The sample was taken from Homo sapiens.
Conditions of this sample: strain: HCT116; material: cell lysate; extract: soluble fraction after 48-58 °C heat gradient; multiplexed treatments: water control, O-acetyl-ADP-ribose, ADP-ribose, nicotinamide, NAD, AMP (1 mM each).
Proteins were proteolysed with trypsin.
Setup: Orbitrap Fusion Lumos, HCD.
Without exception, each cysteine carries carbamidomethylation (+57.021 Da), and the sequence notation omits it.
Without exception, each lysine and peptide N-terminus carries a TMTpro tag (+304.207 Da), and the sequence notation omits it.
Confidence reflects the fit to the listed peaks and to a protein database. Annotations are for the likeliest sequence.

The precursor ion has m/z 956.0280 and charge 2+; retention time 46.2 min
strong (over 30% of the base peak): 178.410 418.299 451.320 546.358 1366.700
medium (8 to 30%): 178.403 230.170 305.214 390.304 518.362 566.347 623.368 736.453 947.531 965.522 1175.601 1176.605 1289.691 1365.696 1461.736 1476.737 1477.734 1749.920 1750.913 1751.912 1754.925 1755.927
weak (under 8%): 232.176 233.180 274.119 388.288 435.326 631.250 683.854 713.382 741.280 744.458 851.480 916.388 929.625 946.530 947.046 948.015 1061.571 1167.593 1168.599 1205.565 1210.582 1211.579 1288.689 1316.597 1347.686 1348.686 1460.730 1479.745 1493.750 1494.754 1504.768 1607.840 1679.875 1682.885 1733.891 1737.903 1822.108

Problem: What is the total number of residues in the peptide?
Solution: Its length is 11 residues.

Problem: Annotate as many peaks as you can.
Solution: b(2)+ 546.358, b(1)+ 418.299, y(1)+ 451.320, y(4)+ 736.453, y(3)+ 623.368, y(9)+ 1365.696, tag ion 305.214, b(7)+ M+1 1176.605, a(1)+ 390.304, y(6)+ 965.522, b(7)+ 1175.601, y(10)-NH3+ M+1 1477.734, y(10)-NH3+ 1476.737, a(2)+ 518.362, y(2)+ 566.347, y(7)+ M+1 1168.599, b(4)+ 744.458, y(7)+ 1167.593, y(5)+ 851.480, b(10)+ 1460.730, y(10)+ M+1 1494.754, y(10)+ 1493.750, b(5)+ 946.530, b(8)+ 1288.689, y(9)-H2O+ 1347.686

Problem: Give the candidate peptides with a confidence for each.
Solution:
* LQPTW[Oxidation]NDLGDK [90%]

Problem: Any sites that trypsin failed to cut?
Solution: It has none.

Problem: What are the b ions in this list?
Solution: b1, b2, b4, b5, b7, b8 and b10.

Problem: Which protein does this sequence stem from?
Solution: Thioredoxin domain-containing protein 5 (TXNDC5, Q8NBS9), residues 95 to 105.